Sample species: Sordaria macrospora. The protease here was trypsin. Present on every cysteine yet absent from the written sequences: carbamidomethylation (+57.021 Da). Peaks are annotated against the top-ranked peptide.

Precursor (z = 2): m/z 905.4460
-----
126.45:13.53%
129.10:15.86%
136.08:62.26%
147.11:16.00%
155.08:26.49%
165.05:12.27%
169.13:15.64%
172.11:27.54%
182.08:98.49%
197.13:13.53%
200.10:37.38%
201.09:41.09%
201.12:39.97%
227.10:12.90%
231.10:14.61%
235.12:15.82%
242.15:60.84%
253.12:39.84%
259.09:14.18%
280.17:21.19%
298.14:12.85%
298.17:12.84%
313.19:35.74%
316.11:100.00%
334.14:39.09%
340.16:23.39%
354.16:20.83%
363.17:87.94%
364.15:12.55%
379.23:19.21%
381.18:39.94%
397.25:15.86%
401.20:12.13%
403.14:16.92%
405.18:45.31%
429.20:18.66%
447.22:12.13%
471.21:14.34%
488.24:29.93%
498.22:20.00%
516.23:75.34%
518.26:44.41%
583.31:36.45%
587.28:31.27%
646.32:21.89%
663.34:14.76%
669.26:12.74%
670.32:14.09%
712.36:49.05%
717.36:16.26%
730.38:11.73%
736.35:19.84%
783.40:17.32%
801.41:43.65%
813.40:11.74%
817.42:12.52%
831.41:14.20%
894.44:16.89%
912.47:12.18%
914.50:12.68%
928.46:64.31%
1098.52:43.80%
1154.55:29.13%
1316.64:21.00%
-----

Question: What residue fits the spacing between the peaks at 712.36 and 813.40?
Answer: The match is threonine (T): gap 101.04, residue mass 101.05.

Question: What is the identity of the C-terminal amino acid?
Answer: Tyrosine, symbol Y.

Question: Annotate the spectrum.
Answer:
* 182.08 = y1
* 253.12 = y2
* 381.18 = y3
* 201.09 = b2
* 316.11 = b3
* 429.20 = b4
* 516.23 = b5
* 712.36 = b7
* 813.40 = b8
* 912.47 = b9
* 1098.52 = b11
* 1316.64 = b13
* 363.17 = y3-18
* 364.15 = y3-17
* 498.22 = b5-18
* 894.44 = b9-18
* 401.20 = a4
* 488.24 = a5
* 280.17 = internal LSP-18
* 298.17 = internal LSP
* 313.19 = internal AIQ
* 334.14 = internal ADF
* 397.25 = internal LSPV
* 405.18 = internal ADFA
* 447.22 = internal DFAI
* 583.31 = internal PVTVAD
* 136.08 = imm(Y)

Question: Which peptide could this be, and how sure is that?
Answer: AEDLSPVTVADFAIQAY (99%)

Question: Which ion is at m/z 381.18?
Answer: m/z 381.18, ion y3, the last 3 residues (QAY), charge 1+.